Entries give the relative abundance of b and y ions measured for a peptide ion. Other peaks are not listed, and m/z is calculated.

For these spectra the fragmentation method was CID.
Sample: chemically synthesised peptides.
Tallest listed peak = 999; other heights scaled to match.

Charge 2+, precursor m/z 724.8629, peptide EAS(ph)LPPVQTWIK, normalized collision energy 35
- Mz=260.197; int=10; assignment=y2
- Mz=368.085; int=20; assignment=b3
- Mz=436.255; int=40; assignment=y7²⁺
- Mz=446.276; int=30; assignment=y3
- Mz=481.169; int=20; assignment=b4
- Mz=484.782; int=859; assignment=y8²⁺
- Mz=541.324; int=40; assignment=y9²⁺
- Mz=547.324; int=90; assignment=y4
- Mz=578.222; int=100; assignment=b5
- Mz=624.823; int=30; assignment=y10²⁺
- Mz=660.342; int=20; assignment=y11²⁺
- Mz=675.275; int=769; assignment=b6
- Mz=774.451; int=20; assignment=y6
- Mz=871.504; int=100; assignment=y7
- Mz=902.402; int=20; assignment=b8
- Mz=968.556; int=999; assignment=y8
- Mz=1081.641; int=20; assignment=y9
- Mz=1302.613; int=30; assignment=b11

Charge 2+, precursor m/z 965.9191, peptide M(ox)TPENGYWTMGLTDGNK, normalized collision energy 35
- Mz=318.177; int=30; assignment=y3
- Mz=433.204; int=30; assignment=y4
- Mz=475.186; int=20; assignment=b4
- Mz=534.252; int=80; assignment=y5
- Mz=561.766; int=10; assignment=y10²⁺
- Mz=589.229; int=30; assignment=b5
- Mz=646.250; int=10; assignment=b6
- Mz=647.336; int=30; assignment=y6
- Mz=671.808; int=10; assignment=y12²⁺
- Mz=704.357; int=180; assignment=y7
- Mz=728.830; int=20; assignment=y13²⁺
- Mz=793.351; int=50; assignment=y14²⁺
- Mz=809.313; int=30; assignment=b7
- Mz=835.398; int=110; assignment=y8
- Mz=841.878; int=999; assignment=y15²⁺
- Mz=936.445; int=210; assignment=y9
- Mz=995.393; int=50; assignment=b8
- Mz=1096.440; int=20; assignment=b9
- Mz=1122.525; int=230; assignment=y10
- Mz=1227.481; int=40; assignment=b10
- Mz=1285.588; int=40; assignment=y11
- Mz=1342.610; int=100; assignment=y12
- Mz=1397.586; int=30; assignment=b12
- Mz=1456.653; int=70; assignment=y13
- Mz=1498.634; int=20; assignment=b13
- Mz=1585.695; int=10; assignment=y14
- Mz=1613.661; int=20; assignment=b14
- Mz=1682.748; int=80; assignment=y15

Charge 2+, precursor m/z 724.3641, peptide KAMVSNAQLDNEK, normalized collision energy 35
- Mz=276.155; int=160; assignment=y2
- Mz=316.165; int=30; assignment=b6²⁺
- Mz=331.180; int=60; assignment=b3
- Mz=351.684; int=40; assignment=b7²⁺
- Mz=373.688; int=30; assignment=y6²⁺
- Mz=390.198; int=559; assignment=y3
- Mz=409.206; int=20; assignment=y7²⁺
- Mz=415.713; int=110; assignment=b8²⁺
- Mz=430.248; int=40; assignment=b4
- Mz=472.255; int=60; assignment=b9²⁺
- Mz=505.225; int=709; assignment=y4
- Mz=509.744; int=70; assignment=y9²⁺
- Mz=517.280; int=80; assignment=b5
- Mz=529.769; int=70; assignment=b10²⁺
- Mz=559.278; int=30; assignment=y10²⁺
- Mz=586.790; int=50; assignment=b11²⁺
- Mz=618.309; int=949; assignment=y5
- Mz=624.798; int=100; assignment=y11²⁺
- Mz=631.323; int=679; assignment=b6
- Mz=651.311; int=180; assignment=b12²⁺
- Mz=660.317; int=190; assignment=y12²⁺
- Mz=702.360; int=839; assignment=b7
- Mz=746.368; int=569; assignment=y6
- Mz=817.405; int=999; assignment=y7
- Mz=830.419; int=529; assignment=b8
- Mz=931.448; int=50; assignment=y8
- Mz=943.503; int=579; assignment=b9
- Mz=1018.480; int=20; assignment=y9
- Mz=1058.530; int=619; assignment=b10
- Mz=1117.548; int=110; assignment=y10
- Mz=1172.573; int=190; assignment=b11
- Mz=1248.589; int=10; assignment=y11
- Mz=1301.615; int=340; assignment=b12
- Mz=1319.626; int=50; assignment=y12

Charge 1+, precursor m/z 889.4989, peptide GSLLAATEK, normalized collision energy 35
- Mz=276.155; int=16; assignment=y2
- Mz=371.229; int=145; assignment=b4
- Mz=377.203; int=644; assignment=y3
- Mz=442.266; int=210; assignment=b5
- Mz=448.240; int=741; assignment=y4
- Mz=513.303; int=242; assignment=b6
- Mz=519.277; int=999; assignment=y5
- Mz=614.351; int=467; assignment=b7
- Mz=632.361; int=644; assignment=y6
- Mz=743.393; int=596; assignment=b8
- Mz=745.445; int=467; assignment=y7
- Mz=832.477; int=113; assignment=y8

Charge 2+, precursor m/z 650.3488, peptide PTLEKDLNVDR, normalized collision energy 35
- Mz=199.108; int=34; assignment=b2
- Mz=290.146; int=57; assignment=y2
- Mz=312.192; int=57; assignment=b3
- Mz=389.214; int=57; assignment=y3
- Mz=430.235; int=159; assignment=y7²⁺
- Mz=441.234; int=261; assignment=b4
- Mz=494.757; int=45; assignment=y8²⁺
- Mz=503.257; int=204; assignment=y4
- Mz=551.299; int=647; assignment=y9²⁺
- Mz=563.293; int=23; assignment=b10²⁺
- Mz=569.329; int=159; assignment=b5
- Mz=601.822; int=601; assignment=y10²⁺
- Mz=616.341; int=636; assignment=y5
- Mz=684.356; int=136; assignment=b6
- Mz=731.368; int=999; assignment=y6
- Mz=797.440; int=91; assignment=b7
- Mz=859.463; int=749; assignment=y7
- Mz=911.483; int=45; assignment=b8
- Mz=988.506; int=477; assignment=y8
- Mz=1010.552; int=57; assignment=b9
- Mz=1101.590; int=238; assignment=y9
- Mz=1125.579; int=261; assignment=b10
- Mz=1202.638; int=57; assignment=y10

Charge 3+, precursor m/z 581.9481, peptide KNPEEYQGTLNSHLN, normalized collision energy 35
- Mz=243.145; int=69; assignment=b2
- Mz=246.145; int=69; assignment=y2
- Mz=292.643; int=34; assignment=y5²⁺
- Mz=299.645; int=34; assignment=b5²⁺
- Mz=340.198; int=103; assignment=b3
- Mz=349.185; int=69; assignment=y6²⁺
- Mz=381.177; int=207; assignment=b6²⁺
- Mz=383.204; int=103; assignment=y3
- Mz=428.220; int=138; assignment=y8²⁺
- Mz=445.206; int=758; assignment=b7²⁺
- Mz=469.241; int=172; assignment=b4
- Mz=470.236; int=207; assignment=y4
- Mz=473.717; int=138; assignment=b8²⁺
- Mz=492.249; int=241; assignment=y9²⁺
- Mz=524.241; int=517; assignment=b9²⁺
- Mz=573.781; int=620; assignment=y10²⁺
- Mz=584.279; int=34; assignment=y5
- Mz=598.283; int=379; assignment=b5
- Mz=637.804; int=276; assignment=b11²⁺
- Mz=638.302; int=103; assignment=y11²⁺
- Mz=681.320; int=138; assignment=b12²⁺
- Mz=697.363; int=276; assignment=y6
- Mz=702.823; int=69; assignment=y12²⁺
- Mz=749.850; int=172; assignment=b13²⁺
- Mz=751.350; int=207; assignment=y13²⁺
- Mz=761.346; int=379; assignment=b6
- Mz=798.410; int=207; assignment=y7
- Mz=806.392; int=999; assignment=b14²⁺
- Mz=808.371; int=413; assignment=y14²⁺
- Mz=855.432; int=413; assignment=y8
- Mz=889.405; int=241; assignment=b7
- Mz=946.427; int=34; assignment=b8
- Mz=1047.474; int=69; assignment=b9

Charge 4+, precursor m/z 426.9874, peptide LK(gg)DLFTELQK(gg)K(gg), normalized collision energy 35
- Mz=178.618; int=10; assignment=b2²⁺
- Mz=252.150; int=110; assignment=y2²⁺
- Mz=261.156; int=210; assignment=y1
- Mz=292.674; int=70; assignment=b4²⁺
- Mz=316.180; int=50; assignment=y3²⁺
- Mz=325.514; int=290; assignment=y6³⁺
- Mz=356.229; int=30; assignment=b2
- Mz=366.208; int=290; assignment=b5²⁺
- Mz=372.722; int=160; assignment=y4²⁺
- Mz=374.536; int=170; assignment=y7³⁺
- Mz=416.732; int=140; assignment=b6²⁺
- Mz=437.243; int=70; assignment=y5²⁺
- Mz=450.574; int=30; assignment=y9³⁺
- Mz=471.256; int=120; assignment=b3
- Mz=481.253; int=40; assignment=b7²⁺
- Mz=482.265; int=110; assignment=b10³⁺
- Mz=487.767; int=999; assignment=y6²⁺
- Mz=503.294; int=160; assignment=y2
- Mz=531.286; int=130; assignment=y10³⁺
- Mz=537.795; int=110; assignment=b8²⁺
- Mz=561.301; int=340; assignment=y7²⁺
- Mz=584.340; int=150; assignment=b4
- Mz=601.824; int=90; assignment=b9²⁺
- Mz=617.843; int=20; assignment=y8²⁺
- Mz=631.352; int=30; assignment=y3
- Mz=731.409; int=90; assignment=b5
- Mz=744.436; int=40; assignment=y4